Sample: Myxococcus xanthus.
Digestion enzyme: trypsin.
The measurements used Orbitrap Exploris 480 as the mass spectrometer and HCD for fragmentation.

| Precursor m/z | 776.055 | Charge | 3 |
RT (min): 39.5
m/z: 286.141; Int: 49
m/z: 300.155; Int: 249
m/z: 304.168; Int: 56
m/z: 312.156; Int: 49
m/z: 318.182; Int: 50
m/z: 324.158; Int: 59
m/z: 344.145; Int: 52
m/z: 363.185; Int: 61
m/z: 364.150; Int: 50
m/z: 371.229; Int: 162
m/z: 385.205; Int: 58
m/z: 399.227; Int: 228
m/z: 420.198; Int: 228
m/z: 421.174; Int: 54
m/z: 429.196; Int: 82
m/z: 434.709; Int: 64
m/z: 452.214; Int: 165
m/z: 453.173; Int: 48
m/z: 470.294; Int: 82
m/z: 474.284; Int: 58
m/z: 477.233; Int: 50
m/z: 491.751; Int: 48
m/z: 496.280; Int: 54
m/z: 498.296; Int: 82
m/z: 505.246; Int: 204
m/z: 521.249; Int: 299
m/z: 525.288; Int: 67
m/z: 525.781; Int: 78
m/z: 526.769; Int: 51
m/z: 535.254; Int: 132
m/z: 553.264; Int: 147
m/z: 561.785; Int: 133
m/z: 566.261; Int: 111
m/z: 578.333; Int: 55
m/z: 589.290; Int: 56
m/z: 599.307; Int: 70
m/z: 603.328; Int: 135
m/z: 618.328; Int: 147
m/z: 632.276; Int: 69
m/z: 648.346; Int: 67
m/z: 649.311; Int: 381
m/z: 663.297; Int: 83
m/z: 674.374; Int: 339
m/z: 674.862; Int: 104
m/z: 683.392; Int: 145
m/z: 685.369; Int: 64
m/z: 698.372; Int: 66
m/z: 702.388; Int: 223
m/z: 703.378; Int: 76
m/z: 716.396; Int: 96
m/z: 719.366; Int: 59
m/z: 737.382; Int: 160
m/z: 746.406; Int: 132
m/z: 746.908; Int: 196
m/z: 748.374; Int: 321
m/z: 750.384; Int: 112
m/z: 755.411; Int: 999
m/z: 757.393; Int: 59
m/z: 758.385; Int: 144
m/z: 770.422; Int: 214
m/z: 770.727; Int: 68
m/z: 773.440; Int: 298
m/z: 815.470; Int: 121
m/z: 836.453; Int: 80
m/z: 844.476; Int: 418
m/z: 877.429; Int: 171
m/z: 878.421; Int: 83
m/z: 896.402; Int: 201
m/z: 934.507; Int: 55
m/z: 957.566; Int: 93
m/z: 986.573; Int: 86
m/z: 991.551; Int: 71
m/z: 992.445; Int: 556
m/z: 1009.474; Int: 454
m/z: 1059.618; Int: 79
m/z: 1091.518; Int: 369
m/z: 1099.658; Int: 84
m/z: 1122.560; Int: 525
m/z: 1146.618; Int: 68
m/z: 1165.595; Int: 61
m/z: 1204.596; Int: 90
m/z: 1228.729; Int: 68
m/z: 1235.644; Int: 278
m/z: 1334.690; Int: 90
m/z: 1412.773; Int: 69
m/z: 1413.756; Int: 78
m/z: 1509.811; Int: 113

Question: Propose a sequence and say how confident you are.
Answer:
1. ALC(cam)DEHGLLLLVDEVQTGMGR [0.99]

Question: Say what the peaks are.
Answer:
- internal-VDE, 344.145
- y3, 363.185
- y4, 420.198
- b9²⁺, 505.246
- y5, 521.249
- b10²⁺, 561.785
- b11²⁺, 618.328
- y6-NH3, 632.276
- y6, 649.311
- y7, 748.374
- y8, 877.429
- b8, 896.402
- y9, 992.445
- b9, 1009.474
- y10, 1091.518
- b10, 1122.560
- y11, 1204.596
- b11, 1235.644
- b12, 1334.690
- y13-H2O, 1412.773
- y13-NH3, 1413.756
Probably mixed in: LADVVGFIPPEQTLAVAEEVVK (3+), giving b3 300.155, b4 399.227, b5 498.296, y6 674.374, y7 773.440, b8 815.470, y8 844.476, y9 957.566, y14 1509.811